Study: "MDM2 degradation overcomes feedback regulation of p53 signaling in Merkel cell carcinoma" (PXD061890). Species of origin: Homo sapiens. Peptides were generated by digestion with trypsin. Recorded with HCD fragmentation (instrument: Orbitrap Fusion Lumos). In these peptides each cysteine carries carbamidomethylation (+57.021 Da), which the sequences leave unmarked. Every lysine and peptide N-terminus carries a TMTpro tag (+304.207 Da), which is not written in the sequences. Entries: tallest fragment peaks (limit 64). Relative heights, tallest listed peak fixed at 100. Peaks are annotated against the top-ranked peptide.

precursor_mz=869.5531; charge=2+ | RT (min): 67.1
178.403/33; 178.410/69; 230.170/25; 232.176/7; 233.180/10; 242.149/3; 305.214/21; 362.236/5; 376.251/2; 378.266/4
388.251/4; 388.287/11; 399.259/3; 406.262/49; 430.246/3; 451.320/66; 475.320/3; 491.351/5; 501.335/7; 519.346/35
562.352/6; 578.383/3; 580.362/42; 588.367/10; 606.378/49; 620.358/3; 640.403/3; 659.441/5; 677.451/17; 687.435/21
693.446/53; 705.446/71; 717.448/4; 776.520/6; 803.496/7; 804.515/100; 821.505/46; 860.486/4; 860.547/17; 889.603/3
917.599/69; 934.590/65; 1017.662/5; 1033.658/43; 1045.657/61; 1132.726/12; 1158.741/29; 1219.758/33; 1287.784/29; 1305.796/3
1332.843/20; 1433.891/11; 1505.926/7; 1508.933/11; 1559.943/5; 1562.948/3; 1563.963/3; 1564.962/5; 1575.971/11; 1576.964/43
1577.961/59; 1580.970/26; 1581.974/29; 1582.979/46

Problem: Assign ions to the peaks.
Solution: y1 at 451.320, y2 at 580.362, y3 at 693.446, y4 at 821.505, y5 at 934.590, y6 at 1033.658, y7 at 1132.726, y8 at 1219.758, y9 at 1332.843, b1 at 406.262, b2 at 519.346, b3 at 606.378, b4 at 705.446, b5 at 804.515, b6 at 917.599, b7 at 1045.657, b8 at 1158.741, b9 at 1287.784, y2-H2O at 562.352, y4-H2O at 803.496, b2-H2O at 501.335, b3-H2O at 588.367, b4-H2O at 687.435, a1 at 378.266, a2 at 491.351, a3 at 578.383, a4 at 677.451, a5 at 776.520, a6 at 889.603, a7 at 1017.662, parent-H2O 2+ at 860.547, int LQ at 242.149, int ISVV at 399.259, cleaved tag at 305.214

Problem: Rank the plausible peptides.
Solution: TISVVLQLEK
Probability: 99%

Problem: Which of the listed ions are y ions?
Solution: y1, y2, y3, y4, y5, y6, y7, y8 and y9.

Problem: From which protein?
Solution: DNA repair protein XRCC1 (XRCC1, P18887), residues 42 to 51.

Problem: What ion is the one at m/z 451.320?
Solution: The signal at m/z 451.320 corresponds to y1, namely the last residue (K), charge 1+.

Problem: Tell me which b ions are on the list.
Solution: b1, b2, b3, b4, b5, b6, b7, b8 and b9.